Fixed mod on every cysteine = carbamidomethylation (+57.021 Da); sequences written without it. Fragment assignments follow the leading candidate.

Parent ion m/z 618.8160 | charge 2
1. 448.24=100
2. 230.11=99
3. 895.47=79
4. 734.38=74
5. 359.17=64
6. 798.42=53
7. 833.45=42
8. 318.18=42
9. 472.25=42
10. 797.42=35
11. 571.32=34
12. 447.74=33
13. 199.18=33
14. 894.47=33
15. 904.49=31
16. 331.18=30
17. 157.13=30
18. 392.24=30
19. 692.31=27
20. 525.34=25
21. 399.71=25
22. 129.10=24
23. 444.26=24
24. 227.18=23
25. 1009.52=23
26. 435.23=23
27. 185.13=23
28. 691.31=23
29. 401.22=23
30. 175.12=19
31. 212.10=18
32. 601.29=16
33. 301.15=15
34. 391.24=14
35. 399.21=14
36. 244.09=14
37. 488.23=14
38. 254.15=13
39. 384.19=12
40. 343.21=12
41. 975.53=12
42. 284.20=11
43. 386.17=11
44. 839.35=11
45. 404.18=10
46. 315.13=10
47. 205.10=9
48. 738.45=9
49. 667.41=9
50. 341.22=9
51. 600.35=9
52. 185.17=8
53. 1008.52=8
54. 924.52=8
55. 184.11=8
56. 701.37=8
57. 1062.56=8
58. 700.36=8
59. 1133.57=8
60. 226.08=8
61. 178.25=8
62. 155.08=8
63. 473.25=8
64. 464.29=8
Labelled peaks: 175.12 = y1 +R, 401.22 = y3 +PE, 571.32 = y5 +GI, 734.38 = y6 +Y, 833.45 = y7 +V, 904.49 = y8 +A, 975.53 = y9 +A, 1062.56 = y10 +S, 404.18 = b5, 384.19 = y3-NH3, 244.09 = b3-H2O, 315.13 = b4-H2O, 386.17 = b5-H2O
Possible peptides:
1. SSSAAVYGIPER	very high, 99%
Mods: none | Chemical formula: C53H85N15O19 | Precursor mass error: +2.3 ppm | Cleavages seen: 8 of 11 | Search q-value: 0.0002 | Cleavage: one end was not made by the enzyme

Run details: Sample origin: Moorella thermoacetica ATCC 39073. Sample conditions: strain: ATCC 39073. Peptides were produced with trypsin as the protease. Which instrument and fragmentation? Orbitrap Fusion Lumos and HCD.